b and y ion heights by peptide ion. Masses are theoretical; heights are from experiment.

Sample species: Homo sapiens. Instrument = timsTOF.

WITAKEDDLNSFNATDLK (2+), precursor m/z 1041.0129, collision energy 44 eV
472.255 20 "b4"
661.352 100 "y6"
729.393 29 "b6"
959.447 36 "b8"
1009.495 53 "y9"
1122.579 38 "y10"

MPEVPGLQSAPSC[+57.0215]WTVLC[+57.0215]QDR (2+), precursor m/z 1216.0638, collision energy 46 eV
691.319 100 "y5"
724.370 52 "b7"
852.428 77 "b8"
939.460 29 "b9"
1010.498 43 "b10"
1421.630 69 "y11"

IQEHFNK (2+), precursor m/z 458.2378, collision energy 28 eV
242.150 22 "b2"
261.156 24 "y2"
408.224 16 "y3"
508.251 16 "b4"
545.283 14 "y4"
655.320 10 "b5"
674.326 100 "y5"
769.363 20 "b6"
802.384 27 "y6"

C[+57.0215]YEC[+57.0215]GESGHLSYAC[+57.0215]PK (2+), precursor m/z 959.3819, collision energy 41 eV
475.233 72 "y4"
638.297 41 "y5"
670.196 57 "b5"
725.329 92 "y6"
799.239 86 "b6"
1032.493 63 "y9"
1119.525 100 "y10"
1193.435 66 "b10"

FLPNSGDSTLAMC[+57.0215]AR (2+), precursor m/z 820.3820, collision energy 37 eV
261.160 69 "b2"
406.187 54 "y3"
472.255 25 "b4"
537.227 56 "y4"
559.287 55 "b5"
608.264 90 "y5"
721.348 79 "y6"
818.368 54 "b8"
822.396 100 "y7"
909.428 36 "y8"
919.416 63 "b9"
1024.455 68 "y9"
1032.500 50 "b10"
1081.476 62 "y10"
1168.509 49 "y11"
1234.577 52 "b12"
1282.551 64 "y12"
1379.604 47 "y13"

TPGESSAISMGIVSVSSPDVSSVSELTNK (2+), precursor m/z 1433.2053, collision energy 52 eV
743.357 75 "b8"
790.430 46 "y7"
830.389 100 "b9"
964.495 69 "y9"
1275.643 62 "y12"